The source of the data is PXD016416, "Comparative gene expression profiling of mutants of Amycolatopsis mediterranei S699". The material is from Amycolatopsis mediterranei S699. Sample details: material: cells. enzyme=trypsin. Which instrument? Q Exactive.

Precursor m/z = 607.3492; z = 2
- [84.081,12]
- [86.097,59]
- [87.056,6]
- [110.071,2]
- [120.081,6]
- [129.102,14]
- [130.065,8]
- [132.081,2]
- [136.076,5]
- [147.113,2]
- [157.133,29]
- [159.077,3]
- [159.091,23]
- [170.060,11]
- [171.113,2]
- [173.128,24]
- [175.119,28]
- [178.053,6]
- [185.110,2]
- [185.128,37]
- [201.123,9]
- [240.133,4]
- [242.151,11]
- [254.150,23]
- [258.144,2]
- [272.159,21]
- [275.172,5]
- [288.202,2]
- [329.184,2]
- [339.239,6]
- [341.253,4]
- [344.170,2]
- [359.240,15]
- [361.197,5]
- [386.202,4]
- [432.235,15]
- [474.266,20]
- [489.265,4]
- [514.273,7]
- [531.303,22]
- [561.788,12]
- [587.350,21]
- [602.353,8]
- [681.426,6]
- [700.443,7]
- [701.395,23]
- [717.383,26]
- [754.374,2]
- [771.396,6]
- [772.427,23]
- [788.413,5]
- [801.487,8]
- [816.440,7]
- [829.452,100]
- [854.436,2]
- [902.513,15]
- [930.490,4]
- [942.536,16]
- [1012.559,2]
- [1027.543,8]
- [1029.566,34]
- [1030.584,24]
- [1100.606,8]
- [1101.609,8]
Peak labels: 86.097 -> L/I immonium, 87.056 -> N immonium, 157.133 -> a2, 159.077 -> int(AS), 171.113 -> int(LG), 173.128 -> int(SL-CO), 175.119 -> y1, 185.128 -> b2, 201.123 -> int(SL), 240.133 -> int(SLG-H2O), 242.151 -> int(LGA), 254.150 -> b3-H2O, 258.144 -> int(SLG), 272.159 -> b3, 288.202 -> y2, 329.184 -> int(ASLG), 359.240 -> y3, 474.266 -> y4, 587.350 -> y5, 701.395 -> y6, 772.427 -> y7, 829.452 -> y8, 942.536 -> y9, 1029.566 -> y10, 1100.606 -> y11, 1101.609 -> y11 isotope
Sequence: LASLGANIDAIR, 99%
Chemical formula: C52H92N16O17 | Share of listed intensity explained: 63% | Bond coverage: 11 of 11 | Protein: phosphoserine phosphatase (RAM_39705, A0A9R0UD34) | Location: 118-129 | Taxon: Amycolatopsis mediterranei | Stretches of unproven order: none
Probable second peptide in the scan: WPNDVLVDGAK, charge 2, m/z 607.32; its peaks: 147.113 -> y1, 275.172 -> y3, 489.265 -> y5, 602.353 -> y6, 816.440 -> y8, 930.490 -> y9, 1027.543 -> y10